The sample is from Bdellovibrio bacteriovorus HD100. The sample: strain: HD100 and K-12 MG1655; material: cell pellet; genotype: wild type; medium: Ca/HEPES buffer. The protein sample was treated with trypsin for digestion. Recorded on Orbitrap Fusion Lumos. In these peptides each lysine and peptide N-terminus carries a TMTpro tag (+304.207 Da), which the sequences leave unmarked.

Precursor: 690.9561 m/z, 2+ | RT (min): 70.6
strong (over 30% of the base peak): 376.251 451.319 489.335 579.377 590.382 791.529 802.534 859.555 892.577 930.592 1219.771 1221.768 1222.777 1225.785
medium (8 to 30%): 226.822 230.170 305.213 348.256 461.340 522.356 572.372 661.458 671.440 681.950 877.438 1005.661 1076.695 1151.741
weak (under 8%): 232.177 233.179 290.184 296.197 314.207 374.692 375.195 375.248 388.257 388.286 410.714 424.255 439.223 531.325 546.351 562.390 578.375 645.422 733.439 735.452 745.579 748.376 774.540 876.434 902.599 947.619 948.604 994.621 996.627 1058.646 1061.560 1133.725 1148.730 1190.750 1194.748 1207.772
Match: ALTVLGAK
Reliability: 99%
Alternatives: none close
Molecular formula: C51[13C]14H115N11[15N]4O16
Precursor mass error: -1.5 ppm
Backbone bonds with an ion: 6 of 7
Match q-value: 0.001
Order not shown by the fragments: V4-L5
Peak identities: 296.197 (LTV-H2O internal); 305.213 (whole tag); 314.207 (LTV internal); 348.256 (a1); 376.251 (b1); 451.319 (y1); 461.340 (a2); 489.335 (b2); 522.356 (y2); 562.390 (a3); 572.372 (b3-H2O); 579.377 (y3); 590.382 (b3); 671.440 (b4-H2O); 681.950 (precursor-H2O++); 774.540 (a5); 791.529 (y5); 802.534 (b5); 859.555 (b6); 892.577 (y6); 902.599 (a7); 930.592 (b7); 1005.661 (y7)